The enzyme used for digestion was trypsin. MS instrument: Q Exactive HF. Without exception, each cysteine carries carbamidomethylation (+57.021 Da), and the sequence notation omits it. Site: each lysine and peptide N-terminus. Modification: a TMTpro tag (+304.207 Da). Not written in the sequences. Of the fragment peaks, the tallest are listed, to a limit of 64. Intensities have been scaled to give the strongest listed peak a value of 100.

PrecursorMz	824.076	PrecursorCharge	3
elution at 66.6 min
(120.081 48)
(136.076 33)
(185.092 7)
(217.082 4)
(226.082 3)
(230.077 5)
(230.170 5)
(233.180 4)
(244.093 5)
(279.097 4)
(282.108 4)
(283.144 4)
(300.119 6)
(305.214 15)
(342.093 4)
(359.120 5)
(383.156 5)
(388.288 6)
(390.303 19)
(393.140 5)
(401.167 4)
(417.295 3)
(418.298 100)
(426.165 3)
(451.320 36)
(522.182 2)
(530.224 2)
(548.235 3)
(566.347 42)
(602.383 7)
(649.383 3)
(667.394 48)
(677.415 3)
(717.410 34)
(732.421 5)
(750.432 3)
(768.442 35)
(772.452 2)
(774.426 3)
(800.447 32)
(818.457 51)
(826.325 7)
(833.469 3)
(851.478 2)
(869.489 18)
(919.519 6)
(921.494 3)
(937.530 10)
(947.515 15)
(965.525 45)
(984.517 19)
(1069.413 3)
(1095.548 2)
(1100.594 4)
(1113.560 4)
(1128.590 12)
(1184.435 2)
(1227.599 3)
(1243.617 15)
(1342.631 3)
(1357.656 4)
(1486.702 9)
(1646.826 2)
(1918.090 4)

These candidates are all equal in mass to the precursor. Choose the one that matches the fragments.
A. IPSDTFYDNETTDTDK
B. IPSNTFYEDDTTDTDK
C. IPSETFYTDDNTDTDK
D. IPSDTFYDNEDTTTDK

The answer is D, IPSDTFYDNEDTTTDK.

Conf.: secure, 99%
Labelled peaks: imm. F at 120.081, imm. Y at 136.076, internal-PS at 185.092, internal-DT at 217.082, internal-NE-H2O at 226.082, internal-DN at 230.077, internal-NE at 244.093, internal-YD at 279.097, internal-PSD-H2O at 282.108, internal-PSD at 300.119, tag ion at 305.214, internal-DNE at 359.120, a1 at 390.303, internal-YDN at 393.140, internal-PSDT at 401.167, b1 at 418.298, internal-FYD at 426.165, y1 at 451.320, internal-YDNE at 522.182, internal-PSDTF at 548.235, y2 at 566.347, b3 at 602.383, y3-H2O at 649.383, y3 at 667.394, b4 at 717.410, y4-H2O at 750.432, y4 at 768.442, b5-H2O at 800.447, b5 at 818.457, y5-H2O at 851.478, y5 at 869.489, a6 at 937.530, b6-H2O at 947.515, b6 at 965.525, y6 at 984.517, y7-H2O at 1095.548, a7 at 1100.594, y7 at 1113.560, b7 at 1128.590, y8 at 1227.599, b8 at 1243.617, y9 at 1342.631, b9 at 1357.656, b10 at 1486.702